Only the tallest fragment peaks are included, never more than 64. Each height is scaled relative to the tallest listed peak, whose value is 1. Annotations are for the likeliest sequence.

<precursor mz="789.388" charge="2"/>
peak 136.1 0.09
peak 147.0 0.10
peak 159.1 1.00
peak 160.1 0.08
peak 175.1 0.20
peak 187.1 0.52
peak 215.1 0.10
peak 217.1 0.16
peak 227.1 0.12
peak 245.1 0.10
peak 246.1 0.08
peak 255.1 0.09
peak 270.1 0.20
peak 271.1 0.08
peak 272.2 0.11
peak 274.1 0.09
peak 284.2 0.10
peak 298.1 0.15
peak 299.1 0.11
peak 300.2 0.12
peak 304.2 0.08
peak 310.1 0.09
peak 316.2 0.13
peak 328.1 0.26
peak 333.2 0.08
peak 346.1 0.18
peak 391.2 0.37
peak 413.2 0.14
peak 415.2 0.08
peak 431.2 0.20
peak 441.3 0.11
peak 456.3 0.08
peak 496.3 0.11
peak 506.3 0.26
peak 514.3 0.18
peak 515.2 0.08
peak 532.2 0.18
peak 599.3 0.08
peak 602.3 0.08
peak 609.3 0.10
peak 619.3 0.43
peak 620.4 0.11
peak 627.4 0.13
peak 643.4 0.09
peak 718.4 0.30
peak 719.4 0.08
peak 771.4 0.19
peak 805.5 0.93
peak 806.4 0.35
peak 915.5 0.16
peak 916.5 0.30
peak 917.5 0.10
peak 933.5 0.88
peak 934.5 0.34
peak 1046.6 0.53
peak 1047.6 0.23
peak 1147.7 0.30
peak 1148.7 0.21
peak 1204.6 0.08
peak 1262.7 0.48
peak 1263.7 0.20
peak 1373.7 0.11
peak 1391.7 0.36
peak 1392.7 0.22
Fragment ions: a(2) (159.1) | y(1) (175.1) | b(2) (187.1) | b(3)-H2O (298.1) | y(2) (304.2) | b(3) (316.2) | y(3) (391.2) | b(4)-H2O (413.2) | b(4) (431.2) | y(4) (506.3) | b(5)-H2O (514.3) | b(5)-H2O iso1 (515.2) | b(5) (532.2) | y(5)-NH3 (602.3) | y(5) (619.3) | y(5) iso1 (620.4) | b(6)-H2O (627.4) | y(6) (718.4) | y(6) iso1 (719.4) | y(7) (805.5) | y(7) iso1 (806.4) | y(8)-H2O (915.5) | y(8)-NH3 (916.5) | y(8)-NH3 iso1 (917.5) | y(8) (933.5) | y(8) iso1 (934.5) | y(9) (1046.6) | y(9) iso1 (1047.6) | y(10) (1147.7) | y(10) iso1 (1148.7) | y(11) (1262.7) | y(11) iso1 (1263.7) | y(12)-H2O (1373.7) | y(12) (1391.7) | y(12) iso1 (1392.7)
Possible sequences: {"SVEDTLQSVLDSER": 0.99}
Modifications: none
Explained intensity: 76%
Bond coverage: 12 of 13
From protein: Uncharacterized protein (Tb11.02.0800, Q386I2)

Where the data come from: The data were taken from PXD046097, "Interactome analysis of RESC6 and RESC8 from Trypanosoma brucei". The sample was prepared from Trypanosoma brucei. Conditions of this sample: strain: procyclic form 29-13; material: mitochondrial extract; extract: streptavidin pulldown of biotinylated proteins; genotype: RESC6-TurboID, RESC14 RNAi. The enzyme used for digestion was trypsin. Instrument: Orbitrap Fusion Lumos, HCD. Fragments were measured at unit resolution, so match them within 0.5 m/z.